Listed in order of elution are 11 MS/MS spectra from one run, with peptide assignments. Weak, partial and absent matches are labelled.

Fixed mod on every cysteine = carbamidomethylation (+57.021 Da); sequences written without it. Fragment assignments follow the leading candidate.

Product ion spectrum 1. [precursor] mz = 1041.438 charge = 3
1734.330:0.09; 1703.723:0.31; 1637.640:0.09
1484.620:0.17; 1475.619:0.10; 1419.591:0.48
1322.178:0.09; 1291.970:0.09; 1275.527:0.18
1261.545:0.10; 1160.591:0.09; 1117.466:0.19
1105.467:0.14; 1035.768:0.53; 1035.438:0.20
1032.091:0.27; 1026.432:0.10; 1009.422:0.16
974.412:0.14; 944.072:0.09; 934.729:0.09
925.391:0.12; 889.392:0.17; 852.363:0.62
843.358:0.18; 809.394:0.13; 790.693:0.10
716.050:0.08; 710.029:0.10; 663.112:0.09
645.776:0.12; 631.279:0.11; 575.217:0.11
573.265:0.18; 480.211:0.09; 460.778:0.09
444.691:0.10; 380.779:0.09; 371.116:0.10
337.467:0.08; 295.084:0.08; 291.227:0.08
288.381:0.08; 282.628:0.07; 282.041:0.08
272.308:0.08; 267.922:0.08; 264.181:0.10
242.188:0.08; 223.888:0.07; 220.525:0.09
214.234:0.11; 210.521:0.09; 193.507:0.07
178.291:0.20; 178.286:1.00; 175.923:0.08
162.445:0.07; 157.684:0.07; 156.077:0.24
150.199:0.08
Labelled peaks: 156.077 (y(1)), 573.265 (y(5)), 575.217 (b(5)), 631.279 (y(11)++), 645.776 (b(11)++), 809.394 (y(7)), 843.358 (y(15)-H2O++), 852.363 (y(15)++), 889.392 (b(7)), 1009.422 (y(18)++), 1035.438 (p-H2O+++), 1035.768 (p-NH3+++), 1105.467 (b(9)), 1117.466 (y(20)++), 1261.545 (y(11)), 1275.527 (b(22)++), 1419.591 (b(12)), 1475.619 (b(26)-NH3++), 1703.723 (y(15))
Peptide call: MAEENKWTDNAEPTEDSSDYHVTTSQH (prob. 0.90)
Calculated mass: 3121.2843 Da | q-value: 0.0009

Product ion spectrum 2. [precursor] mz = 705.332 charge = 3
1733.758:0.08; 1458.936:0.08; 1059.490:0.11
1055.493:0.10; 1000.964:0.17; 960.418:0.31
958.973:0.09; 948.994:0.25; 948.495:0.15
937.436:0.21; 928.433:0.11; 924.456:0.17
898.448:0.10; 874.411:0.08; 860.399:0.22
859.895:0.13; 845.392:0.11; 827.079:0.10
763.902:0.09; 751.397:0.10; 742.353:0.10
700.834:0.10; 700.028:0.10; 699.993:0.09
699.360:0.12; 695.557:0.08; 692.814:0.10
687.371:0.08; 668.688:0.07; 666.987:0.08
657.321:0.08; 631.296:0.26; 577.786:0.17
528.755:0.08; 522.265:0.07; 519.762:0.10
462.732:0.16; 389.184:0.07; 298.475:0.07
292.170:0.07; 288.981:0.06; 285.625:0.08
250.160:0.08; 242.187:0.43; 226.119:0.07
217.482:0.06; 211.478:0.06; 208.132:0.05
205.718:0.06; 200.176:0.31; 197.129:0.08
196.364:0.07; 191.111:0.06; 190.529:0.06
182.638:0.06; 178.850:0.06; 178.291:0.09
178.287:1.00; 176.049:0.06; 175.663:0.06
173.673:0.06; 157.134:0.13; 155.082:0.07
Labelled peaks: 462.732 (b(10)++), 577.786 (b(12)++), 631.296 (y(5)), 692.814 (b(14)++), 742.353 (b(15)++), 845.392 (y(7)), 924.456 (b(10)), 960.418 (y(8)), 1055.493 (b(11)), 1059.490 (y(9))
Peptide call: SARPGTPAADMVDDVPEEEK (prob. 0.90)
Calculated mass: 2112.9634 Da | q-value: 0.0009

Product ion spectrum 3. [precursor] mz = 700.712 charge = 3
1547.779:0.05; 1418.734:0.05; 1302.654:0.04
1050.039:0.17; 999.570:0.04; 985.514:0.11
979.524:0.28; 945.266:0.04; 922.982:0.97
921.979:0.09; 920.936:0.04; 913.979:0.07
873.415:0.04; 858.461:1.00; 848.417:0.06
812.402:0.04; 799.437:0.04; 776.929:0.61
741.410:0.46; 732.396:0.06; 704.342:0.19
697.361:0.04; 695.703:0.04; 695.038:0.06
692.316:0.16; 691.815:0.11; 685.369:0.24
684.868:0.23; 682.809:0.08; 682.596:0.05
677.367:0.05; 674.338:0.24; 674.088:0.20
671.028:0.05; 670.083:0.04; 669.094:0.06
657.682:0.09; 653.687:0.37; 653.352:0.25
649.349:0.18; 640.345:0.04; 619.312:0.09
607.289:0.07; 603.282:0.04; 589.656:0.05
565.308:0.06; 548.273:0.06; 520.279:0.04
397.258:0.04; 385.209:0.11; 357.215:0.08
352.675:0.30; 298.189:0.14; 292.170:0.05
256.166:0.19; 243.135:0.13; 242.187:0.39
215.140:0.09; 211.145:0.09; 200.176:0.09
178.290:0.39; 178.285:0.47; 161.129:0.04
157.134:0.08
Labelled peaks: -
Peptide call: no peptide assigned

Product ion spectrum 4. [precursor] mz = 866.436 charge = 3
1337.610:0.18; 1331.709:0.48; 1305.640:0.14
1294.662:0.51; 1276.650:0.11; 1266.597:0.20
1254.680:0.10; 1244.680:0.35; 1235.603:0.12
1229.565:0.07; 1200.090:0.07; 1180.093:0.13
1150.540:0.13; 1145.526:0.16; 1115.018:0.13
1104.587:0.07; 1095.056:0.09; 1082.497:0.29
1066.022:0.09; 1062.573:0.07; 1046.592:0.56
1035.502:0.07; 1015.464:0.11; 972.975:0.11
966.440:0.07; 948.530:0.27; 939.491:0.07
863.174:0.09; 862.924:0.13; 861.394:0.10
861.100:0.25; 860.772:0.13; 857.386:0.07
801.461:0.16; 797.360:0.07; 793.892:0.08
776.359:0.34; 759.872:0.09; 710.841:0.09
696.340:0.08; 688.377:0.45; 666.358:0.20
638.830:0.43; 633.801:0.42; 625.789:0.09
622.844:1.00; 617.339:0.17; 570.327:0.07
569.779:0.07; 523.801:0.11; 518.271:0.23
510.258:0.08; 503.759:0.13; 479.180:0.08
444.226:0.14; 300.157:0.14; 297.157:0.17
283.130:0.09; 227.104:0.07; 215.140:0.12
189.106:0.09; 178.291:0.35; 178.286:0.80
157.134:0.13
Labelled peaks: 503.759 (b(9)++), 523.801 (y(9)++), 570.327 (b(5)), 633.801 (b(11)++), 666.358 (y(12)++), 710.841 (b(13)++), 776.359 (b(14)++), 1046.592 (y(9)), 1266.597 (b(11)), 1331.709 (y(12))
Peptide call: KNIVDGNHQMEPGMPESFNVLLK (prob. 0.60); else something unlisted (prob. 0.40)

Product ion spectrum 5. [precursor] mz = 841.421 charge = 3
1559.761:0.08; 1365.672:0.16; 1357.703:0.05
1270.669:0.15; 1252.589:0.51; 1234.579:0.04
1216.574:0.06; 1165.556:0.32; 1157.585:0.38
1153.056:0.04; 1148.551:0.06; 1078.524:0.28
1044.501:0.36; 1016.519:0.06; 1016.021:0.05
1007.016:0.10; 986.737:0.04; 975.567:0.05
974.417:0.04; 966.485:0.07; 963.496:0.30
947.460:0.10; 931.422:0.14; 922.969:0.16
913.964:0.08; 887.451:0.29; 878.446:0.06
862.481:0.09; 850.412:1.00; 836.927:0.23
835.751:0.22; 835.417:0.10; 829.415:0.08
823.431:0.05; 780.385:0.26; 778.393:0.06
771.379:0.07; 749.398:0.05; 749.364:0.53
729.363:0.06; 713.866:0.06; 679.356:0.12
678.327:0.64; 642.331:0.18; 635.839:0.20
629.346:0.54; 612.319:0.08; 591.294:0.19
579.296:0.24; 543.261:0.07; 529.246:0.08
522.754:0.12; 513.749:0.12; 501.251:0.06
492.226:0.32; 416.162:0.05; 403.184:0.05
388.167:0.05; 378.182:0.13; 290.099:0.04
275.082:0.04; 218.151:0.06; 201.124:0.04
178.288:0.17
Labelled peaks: 201.124 (y(2)-NH3), 218.151 (y(2)), 275.082 (int NC), 290.099 (int SSD), 378.182 (y(3)), 388.167 (b(3)), 403.184 (int LSSD), 416.162 (int PCSA), 492.226 (y(4)), 513.749 (b(9)-H2O++), 522.754 (b(9)++), 529.246 (int PCSAL), 579.296 (b(10)++), 591.294 (y(5)), 612.319 (b(5)-NH3), 629.346 (b(5)), 635.839 (b(11)++), 642.331 (int PCSALL), 678.327 (y(6)), 679.356 (b(12)++), 713.866 (b(13)-H2O++), 749.364 (y(7)), 771.379 (b(14)-H2O++), 780.385 (b(14)++), 835.417 (p-H2O+++), 835.751 (p-NH3+++), 836.927 (b(15)++), 850.412 (y(8)), 878.446 (b(16)-H2O++), 887.451 (b(16)++), 913.964 (b(17)-H2O++), 922.969 (b(17)++), 947.460 (y(18)++), 963.496 (y(9)), 966.485 (b(18)++), 1007.016 (b(19)-H2O++), 1016.021 (b(19)++), 1016.519 (b(19)++ iso1), 1044.501 (b(9)), 1078.524 (y(10)), 1153.056 (b(21)++), 1157.585 (b(10)), 1165.556 (y(11)), 1234.579 (y(12)-H2O), 1252.589 (y(12)), 1270.669 (b(11)), 1357.703 (b(12)), 1365.672 (y(13)), 1559.761 (b(14))
Peptide call: NLCKIPCSALLSSDITASVNCAK (prob. 0.75); else something unlisted (prob. 0.25)

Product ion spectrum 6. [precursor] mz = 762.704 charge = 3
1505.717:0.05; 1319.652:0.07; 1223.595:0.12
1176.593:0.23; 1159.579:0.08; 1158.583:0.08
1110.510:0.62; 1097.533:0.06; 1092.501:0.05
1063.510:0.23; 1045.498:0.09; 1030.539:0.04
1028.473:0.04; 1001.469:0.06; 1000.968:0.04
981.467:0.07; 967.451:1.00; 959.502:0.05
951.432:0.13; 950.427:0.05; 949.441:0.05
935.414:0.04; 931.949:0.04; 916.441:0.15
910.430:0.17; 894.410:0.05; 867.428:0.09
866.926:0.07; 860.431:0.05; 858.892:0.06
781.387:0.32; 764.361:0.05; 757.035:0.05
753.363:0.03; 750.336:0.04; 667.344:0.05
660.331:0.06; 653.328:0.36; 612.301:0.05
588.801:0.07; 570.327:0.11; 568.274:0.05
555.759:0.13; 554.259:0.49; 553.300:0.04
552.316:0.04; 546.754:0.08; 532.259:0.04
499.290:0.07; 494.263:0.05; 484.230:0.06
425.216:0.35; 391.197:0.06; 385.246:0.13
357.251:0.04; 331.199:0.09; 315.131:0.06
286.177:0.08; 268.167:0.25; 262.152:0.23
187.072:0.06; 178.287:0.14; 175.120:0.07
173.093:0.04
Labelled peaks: 173.093 (b(2)), 175.120 (y(1)), 187.072 (int GE), 262.152 (y(2)), 268.167 (b(3)-H2O), 286.177 (b(3)), 315.131 (int GEQ), 357.251 (a(4)), 385.246 (b(4)), 391.197 (y(6)++), 425.216 (y(3)), 484.230 (y(8)++), 499.290 (b(5)), 546.754 (y(9)-H2O++), 552.316 (b(6)-H2O), 553.300 (b(6)-NH3), 554.259 (y(4)), 555.759 (y(9)++), 570.327 (b(6)), 612.301 (y(10)++), 653.328 (y(5)), 757.035 (p-NH3+++), 764.361 (y(6)-NH3), 781.387 (y(6)), 858.892 (y(15)++), 894.410 (y(16)++), 910.430 (y(7)), 916.441 (b(10)), 949.441 (y(8)-H2O), 950.427 (y(8)-NH3), 951.432 (y(17)++), 967.451 (y(8)), 1000.968 (y(18)++), 1001.469 (y(18)++ iso1), 1045.498 (b(11)-H2O), 1063.510 (b(11)), 1092.501 (y(9)-H2O), 1110.510 (y(9)), 1158.583 (b(12)-H2O), 1159.579 (b(12)-H2O iso1), 1176.593 (b(12)), 1223.595 (y(10)), 1319.652 (b(13)), 1505.717 (b(15))
Peptide call: ATIVNAGSSDFLE(me)GEQVEYSR (prob. 0.90)
Calculated mass: 2285.0812 Da | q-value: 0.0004

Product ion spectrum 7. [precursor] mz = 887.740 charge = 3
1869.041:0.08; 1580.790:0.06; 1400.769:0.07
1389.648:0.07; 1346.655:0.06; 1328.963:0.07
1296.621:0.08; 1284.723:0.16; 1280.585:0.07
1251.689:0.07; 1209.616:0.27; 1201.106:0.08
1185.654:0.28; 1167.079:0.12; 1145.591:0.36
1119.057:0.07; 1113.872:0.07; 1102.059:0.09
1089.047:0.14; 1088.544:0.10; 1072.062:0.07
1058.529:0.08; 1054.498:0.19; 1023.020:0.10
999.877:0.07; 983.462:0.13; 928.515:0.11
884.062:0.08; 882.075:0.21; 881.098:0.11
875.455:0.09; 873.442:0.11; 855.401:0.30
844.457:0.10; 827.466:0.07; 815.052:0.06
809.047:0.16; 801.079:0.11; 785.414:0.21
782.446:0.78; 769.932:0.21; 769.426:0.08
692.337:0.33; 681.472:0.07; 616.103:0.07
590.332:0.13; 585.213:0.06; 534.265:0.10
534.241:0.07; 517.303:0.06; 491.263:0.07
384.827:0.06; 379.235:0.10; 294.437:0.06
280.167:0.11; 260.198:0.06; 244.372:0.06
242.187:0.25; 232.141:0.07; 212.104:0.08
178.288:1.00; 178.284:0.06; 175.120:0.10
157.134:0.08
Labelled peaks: 175.120 (y(1)), 232.141 (y(2)), 534.265 (y(5)), 692.337 (y(7)), 815.052 (y(22)+++), 855.401 (y(8)), 983.462 (y(9)), 1054.498 (y(10)), 1296.621 (y(12))
Peptide call: SMPCYIAEGQDIELAQYGTSNTGR (prob. 0.90)
Calculated mass: 2660.1847 Da | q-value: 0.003

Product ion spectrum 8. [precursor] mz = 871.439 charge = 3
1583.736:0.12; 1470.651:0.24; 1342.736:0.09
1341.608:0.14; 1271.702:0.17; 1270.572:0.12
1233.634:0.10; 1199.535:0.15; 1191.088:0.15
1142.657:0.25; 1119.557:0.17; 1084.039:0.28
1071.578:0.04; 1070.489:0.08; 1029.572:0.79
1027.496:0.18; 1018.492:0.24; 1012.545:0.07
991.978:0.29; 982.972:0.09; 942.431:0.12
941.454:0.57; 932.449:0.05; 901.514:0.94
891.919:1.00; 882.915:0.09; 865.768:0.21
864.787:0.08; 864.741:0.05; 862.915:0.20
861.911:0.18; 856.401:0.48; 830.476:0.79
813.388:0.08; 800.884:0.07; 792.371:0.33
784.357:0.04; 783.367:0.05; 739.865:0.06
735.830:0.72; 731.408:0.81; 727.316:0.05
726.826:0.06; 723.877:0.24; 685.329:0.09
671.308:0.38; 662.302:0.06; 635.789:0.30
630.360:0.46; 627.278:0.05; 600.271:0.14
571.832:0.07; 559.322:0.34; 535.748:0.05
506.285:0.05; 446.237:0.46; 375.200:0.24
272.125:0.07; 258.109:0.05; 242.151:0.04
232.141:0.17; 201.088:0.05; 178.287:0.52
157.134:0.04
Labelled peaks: 201.088 (int EA), 232.141 (y(2)), 242.151 (int LQ), 258.109 (int QE), 272.125 (int EAA), 375.200 (y(3)), 446.237 (y(4)), 506.285 (y(10)-H2O++), 535.748 (b(8)++), 559.322 (y(5)), 571.832 (y(11)++), 600.271 (b(9)++), 627.278 (b(10)-NH3++), 630.360 (y(6)), 635.789 (b(10)++), 662.302 (b(11)-H2O++), 671.308 (b(11)++), 685.329 (b(5)), 726.826 (b(12)-H2O++), 727.316 (b(12)-NH3++), 731.408 (y(7)), 735.830 (b(12)++), 783.367 (b(13)-H2O++), 792.371 (b(13)++), 813.388 (b(6)), 830.476 (y(8)), 856.401 (b(14)++), 865.768 (p-NH3+++), 882.915 (b(15)-H2O++), 891.919 (b(15)++), 901.514 (y(9)), 932.449 (b(16)-H2O++), 941.454 (b(16)++), 942.431 (b(7)), 982.972 (b(17)-H2O++), 991.978 (b(17)++), 1012.545 (y(10)-NH3), 1018.492 (b(18)-H2O++), 1027.496 (b(18)++), 1029.572 (y(10)), 1070.489 (b(8)), 1084.039 (b(19)++), 1119.557 (b(20)++), 1142.657 (y(11)), 1191.088 (b(21)++), 1199.535 (b(9)), 1270.572 (b(10)), 1271.702 (y(12)), 1341.608 (b(11)), 1342.736 (y(13)), 1470.651 (b(12)), 1583.736 (b(13))
Peptide call: E(me)RQEQQEQEAAELQAVTAIAE(me)GR (prob. 0.35); else ERQE(me)QQEQEAAELQAVTAIAE(me)GR (prob. 0.35); else ER(me)QEQQEQEAAELQAVTAIAE(me)GR (prob. 0.20)
The fragments leave the site open.

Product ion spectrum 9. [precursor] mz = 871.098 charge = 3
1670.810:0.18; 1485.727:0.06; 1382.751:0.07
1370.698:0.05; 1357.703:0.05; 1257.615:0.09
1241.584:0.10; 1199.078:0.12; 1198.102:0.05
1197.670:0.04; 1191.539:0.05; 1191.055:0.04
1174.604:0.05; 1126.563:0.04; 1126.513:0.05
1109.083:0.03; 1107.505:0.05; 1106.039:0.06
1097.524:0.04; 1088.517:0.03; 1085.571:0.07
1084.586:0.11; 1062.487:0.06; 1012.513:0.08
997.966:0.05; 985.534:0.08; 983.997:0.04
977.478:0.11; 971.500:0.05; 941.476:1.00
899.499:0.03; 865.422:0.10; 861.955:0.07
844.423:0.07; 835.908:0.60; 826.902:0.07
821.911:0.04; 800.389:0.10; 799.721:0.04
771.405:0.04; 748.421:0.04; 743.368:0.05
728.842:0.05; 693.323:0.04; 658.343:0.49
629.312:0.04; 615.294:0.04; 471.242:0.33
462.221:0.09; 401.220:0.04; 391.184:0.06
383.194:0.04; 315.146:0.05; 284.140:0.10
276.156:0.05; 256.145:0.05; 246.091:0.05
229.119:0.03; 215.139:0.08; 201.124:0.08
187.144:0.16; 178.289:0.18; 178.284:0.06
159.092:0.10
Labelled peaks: 159.092 (W immonium), 187.144 (a(2)), 201.124 (int DI-CO), 215.139 (b(2)), 229.119 (int DI), 256.145 (int PW-CO), 276.156 (y(2)), 284.140 (int PW), 315.146 (int WQ), 383.194 (int PVAD), 391.184 (y(3)), 401.220 (b(3)), 462.221 (y(4)), 471.242 (y(8)++), 629.312 (b(11)++), 658.343 (y(6)), 743.368 (b(13)++), 771.405 (b(6)), 799.721 (y(21)+++), 800.389 (b(14)++), 826.902 (b(15)-H2O++), 835.908 (b(15)++), 844.423 (y(7)), 865.422 (p-NH3+++), 899.499 (b(7)), 941.476 (y(8)), 977.478 (b(17)++), 1012.513 (y(9)), 1085.571 (b(9)), 1097.524 (y(20)-NH3++), 1106.039 (y(20)++), 1126.563 (y(10)), 1199.078 (y(21)++), 1241.584 (y(11)), 1257.615 (b(11)), 1370.698 (b(12)), 1485.727 (b(13)), 1670.810 (b(15))
Peptide call: TLWQELKGEGDIDNAPWPVADEK (prob. 0.99)
Calculated mass: 2610.2602 Da | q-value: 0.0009

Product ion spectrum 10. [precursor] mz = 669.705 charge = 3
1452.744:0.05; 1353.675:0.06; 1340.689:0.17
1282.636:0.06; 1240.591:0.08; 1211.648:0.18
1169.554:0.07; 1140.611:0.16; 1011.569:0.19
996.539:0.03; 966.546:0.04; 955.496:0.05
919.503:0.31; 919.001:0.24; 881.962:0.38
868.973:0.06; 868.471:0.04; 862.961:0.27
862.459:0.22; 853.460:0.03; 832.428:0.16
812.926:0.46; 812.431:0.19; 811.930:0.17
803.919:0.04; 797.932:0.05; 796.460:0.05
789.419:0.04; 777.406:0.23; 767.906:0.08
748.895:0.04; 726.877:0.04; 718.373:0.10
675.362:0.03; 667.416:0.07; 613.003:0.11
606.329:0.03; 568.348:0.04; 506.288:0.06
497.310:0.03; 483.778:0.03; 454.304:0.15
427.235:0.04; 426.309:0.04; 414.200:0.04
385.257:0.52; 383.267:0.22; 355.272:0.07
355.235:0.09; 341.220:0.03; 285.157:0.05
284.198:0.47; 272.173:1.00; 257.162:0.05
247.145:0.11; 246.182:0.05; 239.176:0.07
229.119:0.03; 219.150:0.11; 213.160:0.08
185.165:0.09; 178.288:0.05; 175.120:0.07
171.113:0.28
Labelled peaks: 171.113 (b(2)), 284.198 (b(3)), 355.235 (b(4)), 414.200 (int DNAL), 426.309 (a(5)), 454.304 (b(5)), 613.003 (y(16)+++), 777.406 (y(13)++), 853.460 (y(15)-H2O++), 862.459 (y(15)++), 862.961 (y(15)++ iso1), 919.001 (y(16)++), 919.503 (y(16)++ iso1), 1140.611 (y(9))
Peptide call: VAIAVDNALAYQ(-nh3)EIHRLK (prob. 0.20); else VAIAVDNLAAYQ(-nh3)EIHRLK (prob. 0.05); else VAIAVDN(-nh3)ALAYQEIHRLK (prob. 0.05); else something unlisted (prob. 0.70)

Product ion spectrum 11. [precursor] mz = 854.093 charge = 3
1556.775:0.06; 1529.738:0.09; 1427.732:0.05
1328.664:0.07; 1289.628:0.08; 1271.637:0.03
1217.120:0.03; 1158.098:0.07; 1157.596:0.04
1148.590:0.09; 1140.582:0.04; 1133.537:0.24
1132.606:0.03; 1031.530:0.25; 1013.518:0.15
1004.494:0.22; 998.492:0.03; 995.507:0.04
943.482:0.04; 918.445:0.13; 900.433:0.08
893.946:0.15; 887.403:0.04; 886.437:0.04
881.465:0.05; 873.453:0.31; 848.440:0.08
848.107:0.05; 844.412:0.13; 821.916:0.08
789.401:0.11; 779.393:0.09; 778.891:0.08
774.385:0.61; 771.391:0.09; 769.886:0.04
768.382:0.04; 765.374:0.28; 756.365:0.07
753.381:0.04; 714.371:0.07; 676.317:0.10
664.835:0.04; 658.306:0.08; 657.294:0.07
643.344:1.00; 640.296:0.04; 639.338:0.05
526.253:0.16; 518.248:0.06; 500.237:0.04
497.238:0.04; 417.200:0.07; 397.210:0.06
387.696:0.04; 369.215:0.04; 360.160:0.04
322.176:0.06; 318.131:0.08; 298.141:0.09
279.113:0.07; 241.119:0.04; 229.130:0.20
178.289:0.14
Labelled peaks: 241.119 (int PE(me)), 298.141 (int PE(me)G), 318.131 (b(3)), 322.176 (y(6)++), 360.160 (int VEM), 387.696 (y(7)++), 397.210 (int PE(me)GV), 417.200 (b(4)), 497.238 (int PGDNI), 500.237 (b(5)-H2O), 518.248 (b(5)), 526.253 (int PE(me)GVE), 643.344 (y(6)), 657.294 (int PE(me)GVEM), 658.306 (b(7)-H2O), 676.317 (b(7)), 765.374 (y(14)++), 771.391 (b(8)-H2O), 774.385 (y(7)), 789.401 (b(8)), 821.916 (y(15)++), 873.453 (y(8)), 886.437 (y(16)++), 900.433 (b(9)-H2O), 918.445 (b(9)), 1004.494 (y(9)), 1013.518 (b(10)-H2O), 1031.530 (b(10)), 1133.537 (y(10)), 1271.637 (b(12)), 1289.628 (y(12)), 1328.664 (b(13)), 1427.732 (b(14)), 1529.738 (y(14)), 1556.775 (b(15))
Peptide call: TTDVTGTIELPE(me)GVEMVMPGDNIK (prob. 0.90)
Calculated mass: 2559.2448 Da | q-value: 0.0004

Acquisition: Sampled organism(s): Escherichia coli. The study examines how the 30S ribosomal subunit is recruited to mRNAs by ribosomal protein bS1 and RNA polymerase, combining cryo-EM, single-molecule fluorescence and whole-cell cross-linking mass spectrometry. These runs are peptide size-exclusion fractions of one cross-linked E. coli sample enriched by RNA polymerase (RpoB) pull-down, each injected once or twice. Sample details: fraction: peptide SEC fraction 8. The protease here was trypsin. Measured on Orbitrap Fusion Lumos (HCD).